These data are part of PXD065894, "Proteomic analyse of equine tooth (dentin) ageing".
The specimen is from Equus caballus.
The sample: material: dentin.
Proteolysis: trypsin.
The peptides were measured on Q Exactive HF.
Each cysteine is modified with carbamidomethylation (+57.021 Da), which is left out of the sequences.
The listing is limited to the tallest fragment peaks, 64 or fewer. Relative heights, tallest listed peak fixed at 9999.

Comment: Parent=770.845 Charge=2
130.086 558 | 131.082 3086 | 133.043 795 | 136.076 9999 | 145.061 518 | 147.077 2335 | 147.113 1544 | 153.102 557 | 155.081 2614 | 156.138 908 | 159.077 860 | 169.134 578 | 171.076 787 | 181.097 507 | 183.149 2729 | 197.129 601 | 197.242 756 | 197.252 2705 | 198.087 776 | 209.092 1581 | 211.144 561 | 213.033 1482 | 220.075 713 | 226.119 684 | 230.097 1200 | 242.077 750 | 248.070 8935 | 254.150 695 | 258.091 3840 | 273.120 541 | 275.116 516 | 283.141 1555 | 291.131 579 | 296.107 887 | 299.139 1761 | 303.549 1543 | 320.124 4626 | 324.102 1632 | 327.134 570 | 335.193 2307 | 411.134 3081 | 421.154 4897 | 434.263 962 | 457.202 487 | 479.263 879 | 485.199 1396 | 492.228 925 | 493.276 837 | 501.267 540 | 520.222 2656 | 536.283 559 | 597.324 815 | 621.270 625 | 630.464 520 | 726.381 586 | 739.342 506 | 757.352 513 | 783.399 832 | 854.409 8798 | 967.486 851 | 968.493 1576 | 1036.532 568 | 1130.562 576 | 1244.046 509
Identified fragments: y1 (147.113), y3 (335.193), y4 (434.263), y5 (597.324), y6 (757.352), y7 (854.409), y8 (967.486), y9 (1130.562), b2 (248.070), b3 (411.134), y1-NH3 (130.086), y6-H2O (739.342), a2 (220.075), int PCY (421.154), int PCYV (520.222), int PCYVT (621.270), C(cam) immonium (133.043), Y immonium (136.076)
Putative peptide: SCYYLPCYVTSK - high, 99%
PTMs: only the fixed ones | Theoretical neutral mass: 1539.6738 Da | Explained intensity: 47% | Backbone bonds with an ion: 9 of 11 | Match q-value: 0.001 | Organism: Equus caballus